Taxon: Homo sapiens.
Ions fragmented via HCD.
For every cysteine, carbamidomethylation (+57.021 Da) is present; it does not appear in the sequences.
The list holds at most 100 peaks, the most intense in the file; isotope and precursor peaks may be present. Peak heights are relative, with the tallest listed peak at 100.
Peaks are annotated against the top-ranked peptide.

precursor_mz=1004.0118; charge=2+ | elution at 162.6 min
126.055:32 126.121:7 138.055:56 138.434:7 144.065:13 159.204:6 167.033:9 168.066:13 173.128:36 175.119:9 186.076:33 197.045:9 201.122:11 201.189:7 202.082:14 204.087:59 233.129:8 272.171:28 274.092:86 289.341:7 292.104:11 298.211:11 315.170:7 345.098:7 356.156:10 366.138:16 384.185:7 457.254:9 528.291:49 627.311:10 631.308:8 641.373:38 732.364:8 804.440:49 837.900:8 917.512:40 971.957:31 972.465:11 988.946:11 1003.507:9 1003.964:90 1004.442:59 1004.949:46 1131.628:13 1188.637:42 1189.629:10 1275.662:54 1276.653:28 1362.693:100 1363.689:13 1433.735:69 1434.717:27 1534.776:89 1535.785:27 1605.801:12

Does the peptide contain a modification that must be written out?
None to report.

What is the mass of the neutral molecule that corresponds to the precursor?
2006.009 Da; that is (m/z − 1.00728) times 2.

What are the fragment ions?
a2 (173.128); y1 (175.119); b2 (201.122); internal NS (202.082); y2 (272.171); b3 (315.170); b4-H2O (384.185); y4 (457.254); y5 (528.291); b7-H2O (627.311); y6 (641.373); b8 (732.364); y7 (804.440); y8 (917.512); y10 (1131.628); y11 (1188.637); y12 (1275.662); y13 (1362.693); y13+i (1363.689); y14 (1433.735); y15 (1534.776); y15+i (1535.785); y16 (1605.801)

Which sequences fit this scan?
1. TVNSATASSGDVLYIAGQPR	firm